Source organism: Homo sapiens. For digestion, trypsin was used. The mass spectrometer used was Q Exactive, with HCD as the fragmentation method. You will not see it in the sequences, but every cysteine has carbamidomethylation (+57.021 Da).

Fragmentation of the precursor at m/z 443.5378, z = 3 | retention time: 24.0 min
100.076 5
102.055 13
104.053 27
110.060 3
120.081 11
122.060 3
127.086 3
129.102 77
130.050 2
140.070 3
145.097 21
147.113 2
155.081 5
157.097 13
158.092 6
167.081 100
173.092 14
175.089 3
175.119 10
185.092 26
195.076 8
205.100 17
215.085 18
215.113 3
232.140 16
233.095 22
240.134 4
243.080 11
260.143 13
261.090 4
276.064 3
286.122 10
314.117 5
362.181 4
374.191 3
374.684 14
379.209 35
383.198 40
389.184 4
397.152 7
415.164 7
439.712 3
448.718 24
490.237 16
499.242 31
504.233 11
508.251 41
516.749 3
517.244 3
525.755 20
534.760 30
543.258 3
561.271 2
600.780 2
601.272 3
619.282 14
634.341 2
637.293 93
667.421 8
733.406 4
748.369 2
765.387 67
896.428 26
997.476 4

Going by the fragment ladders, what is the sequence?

For the precursor at m/z 443.5378 in charge state 3+, the neutral mass is 1327.592 Da.

From a start of water plus a proton (19.018), the y ions read from the C-terminal end:
y1 175.119: +156.101 = R
y2 232.140: +57.021 = G
y3 379.209: +147.069 = F
y4 508.251: +129.042 = E
y5 637.293: +129.042 = E
y6 765.387: +128.094 = K
y7 896.428: +131.041 = M
y8 997.476: +101.048 = T
From: last y ion; to: whole peptide (MH+); difference: 331.12 = a gap (residues unknown)

So far the sequence reads (331.12 Da)TMKEEFGR, with masses in place of the unread parts.

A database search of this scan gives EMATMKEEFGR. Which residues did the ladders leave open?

Gap 331.12 -> EMA (331.120)
Calculated mass 1327.590 Da; observed 1327.592 Da.

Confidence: 99%
Assigned peaks:
m/z 102.055: a1+
m/z 104.053: immonium M
m/z 120.081: immonium F
m/z 145.097: int(AT-CO)
m/z 155.081: int(AT-H2O)
m/z 158.092: y1-NH3+
m/z 173.092: int(AT)
m/z 175.119: y1+
m/z 215.113: y2-NH3+
m/z 232.140: y2+
m/z 233.095: a2+
m/z 243.080: b2-H2O+
m/z 260.143: int(MK)
m/z 261.090: b2+
m/z 314.117: b3-H2O+
m/z 362.181: y3-NH3+
m/z 374.191: y6-H2O++
m/z 374.684: y6-NH3++
m/z 379.209: y3+
m/z 383.198: y6++
m/z 389.184: int(MKE)
m/z 415.164: b4-H2O+
m/z 439.712: y7-H2O++
m/z 448.718: y7++
m/z 490.237: y4-H2O+
m/z 499.242: y8++
m/z 508.251: y4+
m/z 525.755: y9-H2O++
m/z 534.760: y9++
m/z 619.282: y5-H2O+
m/z 637.293: y5+
m/z 748.369: y6-NH3+
m/z 765.387: y6+
m/z 896.428: y7+
m/z 997.476: y8+